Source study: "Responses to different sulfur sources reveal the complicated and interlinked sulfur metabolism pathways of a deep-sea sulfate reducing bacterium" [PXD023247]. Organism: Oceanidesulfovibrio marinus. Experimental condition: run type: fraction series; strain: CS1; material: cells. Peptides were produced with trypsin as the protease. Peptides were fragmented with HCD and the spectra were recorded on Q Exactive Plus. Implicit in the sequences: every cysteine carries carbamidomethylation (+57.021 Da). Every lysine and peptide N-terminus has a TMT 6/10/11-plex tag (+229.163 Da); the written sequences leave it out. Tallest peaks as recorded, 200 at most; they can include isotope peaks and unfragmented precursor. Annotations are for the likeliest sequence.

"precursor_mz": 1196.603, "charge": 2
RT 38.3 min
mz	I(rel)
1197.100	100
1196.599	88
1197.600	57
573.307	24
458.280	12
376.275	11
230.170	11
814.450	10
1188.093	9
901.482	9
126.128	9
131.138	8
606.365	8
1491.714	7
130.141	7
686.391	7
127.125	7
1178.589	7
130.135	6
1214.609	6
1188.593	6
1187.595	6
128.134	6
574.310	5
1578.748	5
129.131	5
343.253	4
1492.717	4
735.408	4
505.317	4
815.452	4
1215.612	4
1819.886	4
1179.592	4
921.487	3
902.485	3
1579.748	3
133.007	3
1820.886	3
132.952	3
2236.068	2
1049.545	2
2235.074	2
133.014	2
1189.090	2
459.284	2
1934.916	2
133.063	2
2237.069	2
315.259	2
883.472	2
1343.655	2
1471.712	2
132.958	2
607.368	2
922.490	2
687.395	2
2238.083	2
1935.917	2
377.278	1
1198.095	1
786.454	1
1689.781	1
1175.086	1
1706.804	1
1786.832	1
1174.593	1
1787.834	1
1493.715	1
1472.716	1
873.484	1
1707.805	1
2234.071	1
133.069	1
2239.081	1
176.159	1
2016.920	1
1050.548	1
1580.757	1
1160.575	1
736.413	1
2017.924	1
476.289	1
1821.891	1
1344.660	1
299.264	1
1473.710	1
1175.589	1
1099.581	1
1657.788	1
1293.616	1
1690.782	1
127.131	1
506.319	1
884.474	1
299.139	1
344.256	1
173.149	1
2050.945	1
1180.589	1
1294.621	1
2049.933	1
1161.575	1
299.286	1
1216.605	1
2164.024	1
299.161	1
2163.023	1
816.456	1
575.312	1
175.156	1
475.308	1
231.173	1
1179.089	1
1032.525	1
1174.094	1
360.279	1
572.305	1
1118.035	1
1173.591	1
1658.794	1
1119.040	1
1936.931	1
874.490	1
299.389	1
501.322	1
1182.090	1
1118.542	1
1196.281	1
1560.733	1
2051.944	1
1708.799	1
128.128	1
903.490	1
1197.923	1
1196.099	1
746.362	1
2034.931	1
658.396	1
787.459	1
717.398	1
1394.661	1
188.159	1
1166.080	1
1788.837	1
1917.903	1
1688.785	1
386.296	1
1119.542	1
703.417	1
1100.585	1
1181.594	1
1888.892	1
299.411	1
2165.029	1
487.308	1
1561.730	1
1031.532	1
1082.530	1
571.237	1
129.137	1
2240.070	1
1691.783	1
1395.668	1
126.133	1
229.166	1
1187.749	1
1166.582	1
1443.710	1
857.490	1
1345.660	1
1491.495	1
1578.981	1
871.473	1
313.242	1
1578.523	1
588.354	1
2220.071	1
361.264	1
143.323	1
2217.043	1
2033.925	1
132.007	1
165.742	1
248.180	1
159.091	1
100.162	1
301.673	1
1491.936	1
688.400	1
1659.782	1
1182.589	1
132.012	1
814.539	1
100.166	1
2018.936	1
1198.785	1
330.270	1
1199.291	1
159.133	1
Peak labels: 376.275 [y1+]; 505.317 [y2+]; 606.365 [y3+]; 735.408 [y4+]; 921.487 [y5+]; 1049.545 [y6+]; 1178.589 [y7+]; 1293.616 [y8+]; 1394.661 [y9+]; 1491.714 [y10+]; 746.362 [y10++]; 1578.748 [y11+]; 1706.804 [y12+]; 1819.886 [y13+]; 1934.916 [y14+]; 2049.933 [y15+]; 343.253 [b1+]; 458.280 [b2+]; 573.307 [b3+]; 686.391 [b4+]; 814.450 [b5+]; 901.482 [b6+]; 1099.581 [b8+]; 1214.609 [b9+]; 1343.655 [b10+]; 1471.712 [b11+]; 1657.788 [b12+]; 1786.832 [b13+]; 2016.920 [b15+]; 487.308 [y2-H2O+]; 588.354 [y3-H2O+]; 717.398 [y4-H2O+]; 1031.532 [y6-H2O+]; 1032.525 [y6-NH3+]; 1160.575 [y7-H2O+]; 1560.733 [y11-H2O+]; 1688.785 [y12-H2O+]; 1689.781 [y12-NH3+]; 1917.903 [y14-NH3+]; 883.472 [b6-H2O+]; 315.259 [a1+]; 658.396 [a4+]; 786.454 [a5+]; 873.484 [a6+]; 1443.710 [a11+]; 1187.595 [precursor-H2O++]; 1188.093 [precursor-NH3++]; 1196.599 [precursor++]; 571.237 [int(PTDEQ)]; 159.091 [immonium W]; 230.170 [whole tag]; 126.128 [reporter]; 126.133 [reporter]; 127.125 [reporter]; 127.131 [reporter]; 128.128 [reporter]; 128.134 [reporter]; 129.131 [reporter]; 129.137 [reporter]; 130.135 [reporter]; 130.141 [reporter]; 131.138 [reporter]; 231.173 [whole tag 13C]; 344.256 [b1+ 13C]; 377.278 [y1+ 13C]; 459.284 [b2+ 13C]; 506.319 [y2+ 13C]; 574.310 [b3+ 13C]; 575.312 [b3+ 13C2]; 607.368 [y3+ 13C]; 687.395 [b4+ 13C]; 688.400 [b4+ 13C2]; 736.413 [y4+ 13C]; 787.459 [a5+ 13C]; 815.452 [b5+ 13C]; 816.456 [b5+ 13C2]; 874.490 [a6+ 13C]; 884.474 [b6-H2O+ 13C]; 902.485 [b6+ 13C]; 903.490 [b6+ 13C2]; 922.490 [y5+ 13C]; 1050.548 [y6+ 13C]; 1100.585 [b8+ 13C]; 1161.575 [y7-H2O+ 13C]; 1179.592 [y7+ 13C]; 1180.589 [y7+ 13C2]; 1181.594 [y7+ 13C3]; 1188.593 [precursor-NH3++ 13C]; 1189.090 [precursor-NH3++ 13C2]; 1197.100 [precursor++ 13C]; 1197.600 [precursor++ 13C2]; 1198.095 [precursor++ 13C3]; 1215.612 [b9+ 13C]; 1216.605 [b9+ 13C2]; 1294.621 [y8+ 13C]; 1344.660 [b10+ 13C]; 1345.660 [b10+ 13C2]; 1395.668 [y9+ 13C]; 1472.716 [b11+ 13C]; 1473.710 [b11+ 13C2]; 1492.717 [y10+ 13C]; 1493.715 [y10+ 13C2]; 1561.730 [y11-H2O+ 13C]; 1579.748 [y11+ 13C]; 1580.757 [y11+ 13C2]; 1658.794 [b12+ 13C]; 1690.782 [y12-NH3+ 13C]; 1691.783 [y12-NH3+ 13C2]; 1707.805 [y12+ 13C]; 1708.799 [y12+ 13C2]; 1787.834 [b13+ 13C]; 1788.837 [b13+ 13C2]; 1820.886 [y13+ 13C]; 1821.891 [y13+ 13C2]; 1935.917 [y14+ 13C]; 1936.931 [y14+ 13C2]; 2017.924 [b15+ 13C]; 2018.936 [b15+ 13C2]; 2050.945 [y15+ 13C]; 2051.944 [y15+ 13C2]
Call: LDDIQSPTDEQWETEK 99%
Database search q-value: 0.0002
Protein: Periplasmic chaperone PpiD (DQK91_00200, A0A6P1ZM27)
Location: 577-592
Organism: Oceanidesulfovibrio marinus
Measured neutral mass: 2391.191 Da